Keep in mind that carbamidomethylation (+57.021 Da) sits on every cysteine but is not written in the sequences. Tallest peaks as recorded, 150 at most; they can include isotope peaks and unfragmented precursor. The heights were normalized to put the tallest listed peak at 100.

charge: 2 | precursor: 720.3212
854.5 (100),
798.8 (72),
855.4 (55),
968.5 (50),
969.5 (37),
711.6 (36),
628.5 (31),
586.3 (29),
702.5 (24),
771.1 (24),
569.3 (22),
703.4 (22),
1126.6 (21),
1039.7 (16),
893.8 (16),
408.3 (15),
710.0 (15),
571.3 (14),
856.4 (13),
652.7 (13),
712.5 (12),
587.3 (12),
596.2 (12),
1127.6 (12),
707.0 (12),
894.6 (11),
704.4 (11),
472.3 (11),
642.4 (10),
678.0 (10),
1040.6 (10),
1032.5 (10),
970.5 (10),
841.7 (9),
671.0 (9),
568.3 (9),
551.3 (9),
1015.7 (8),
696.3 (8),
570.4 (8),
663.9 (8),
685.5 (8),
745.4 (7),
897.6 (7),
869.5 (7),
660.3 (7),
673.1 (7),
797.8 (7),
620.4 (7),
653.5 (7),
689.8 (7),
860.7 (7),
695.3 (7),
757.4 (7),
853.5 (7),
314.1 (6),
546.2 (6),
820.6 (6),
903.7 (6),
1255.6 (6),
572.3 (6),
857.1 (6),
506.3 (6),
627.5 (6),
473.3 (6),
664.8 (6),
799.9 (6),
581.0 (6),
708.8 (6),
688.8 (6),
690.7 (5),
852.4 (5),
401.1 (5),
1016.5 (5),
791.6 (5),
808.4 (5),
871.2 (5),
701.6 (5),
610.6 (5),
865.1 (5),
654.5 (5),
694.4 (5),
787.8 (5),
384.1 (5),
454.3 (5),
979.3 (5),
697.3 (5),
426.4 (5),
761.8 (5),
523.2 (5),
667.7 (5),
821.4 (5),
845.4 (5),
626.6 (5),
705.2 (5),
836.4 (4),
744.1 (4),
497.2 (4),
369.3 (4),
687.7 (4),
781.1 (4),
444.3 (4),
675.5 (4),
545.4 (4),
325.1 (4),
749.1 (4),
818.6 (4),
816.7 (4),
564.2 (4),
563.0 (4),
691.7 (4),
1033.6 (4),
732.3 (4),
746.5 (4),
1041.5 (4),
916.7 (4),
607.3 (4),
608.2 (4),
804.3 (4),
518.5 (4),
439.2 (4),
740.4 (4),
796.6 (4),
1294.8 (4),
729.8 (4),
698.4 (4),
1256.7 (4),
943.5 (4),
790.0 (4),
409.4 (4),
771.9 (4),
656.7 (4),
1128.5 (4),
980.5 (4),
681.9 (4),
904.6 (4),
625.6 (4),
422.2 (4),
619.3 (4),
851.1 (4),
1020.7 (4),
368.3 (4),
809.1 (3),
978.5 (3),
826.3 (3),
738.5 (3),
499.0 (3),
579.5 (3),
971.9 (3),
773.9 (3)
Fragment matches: 408.3 -> y3+ | 571.3 -> y4+ | 642.4 -> y5+ | 757.4 -> y6+ | 854.5 -> y7+ | 968.5 -> y8+ | 1126.6 -> y10+ | 1255.6 -> y11+ | 628.5 -> y11++ | 472.3 -> b5+ | 586.3 -> b6+ | 869.5 -> b9+ | 1032.5 -> b10+ | 740.4 -> y6-NH3+ | 836.4 -> y7-H2O+ | 454.3 -> b5-H2O+ | 568.3 -> b6-H2O+ | 569.3 -> b6-NH3+ | 852.4 -> b9-NH3+ | 711.6 -> parent-H2O++ | 409.4 -> y3+ isotope | 570.4 -> b6-NH3+ isotope | 572.3 -> y4+ isotope | 587.3 -> b6+ isotope | 855.4 -> y7+ isotope | 969.5 -> y8+ isotope | 1033.6 -> b10+ isotope | 1127.6 -> y10+ isotope | 1256.7 -> y11+ isotope
Call: LAESANPDAYTCK, very high
PTMs: only the fixed ones
Elemental formula: C60H94N16O23S
Explained intensity: 40%
Bond coverage: 8 of 12
Protein match: Carbonic anhydrase 1 (CAH1, P20507)
Location: 340-352
Neutral mass: 1438.628 Da
Cleavage: one end was not made by the enzyme
Order taken from the database: L1-A2, S4-A5, T11-K13

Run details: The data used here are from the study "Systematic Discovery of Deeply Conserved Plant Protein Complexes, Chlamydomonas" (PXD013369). Source organism: Chlamydomonas reinhardtii. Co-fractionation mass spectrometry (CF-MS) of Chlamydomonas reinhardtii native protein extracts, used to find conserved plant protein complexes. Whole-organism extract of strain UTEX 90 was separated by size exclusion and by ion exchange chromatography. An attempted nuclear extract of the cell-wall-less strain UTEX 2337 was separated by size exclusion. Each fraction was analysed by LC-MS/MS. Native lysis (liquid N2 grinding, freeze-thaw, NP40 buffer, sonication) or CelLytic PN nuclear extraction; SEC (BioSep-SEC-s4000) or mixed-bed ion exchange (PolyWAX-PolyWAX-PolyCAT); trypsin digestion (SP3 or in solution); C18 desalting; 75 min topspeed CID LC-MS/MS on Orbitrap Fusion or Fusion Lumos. Sample details: run type: fraction series; strain: UTEX 2337 (cell wall-less); material: whole cells; extract: nuclear extract (CelLytic PN kit); method: size exclusion fractionation (BioSep-SEC-s4000), Orbitrap Fusion; fraction: 34. Digestion of the proteins employed trypsin. Low-resolution MS/MS; allow 0.5 m/z on fragment masses.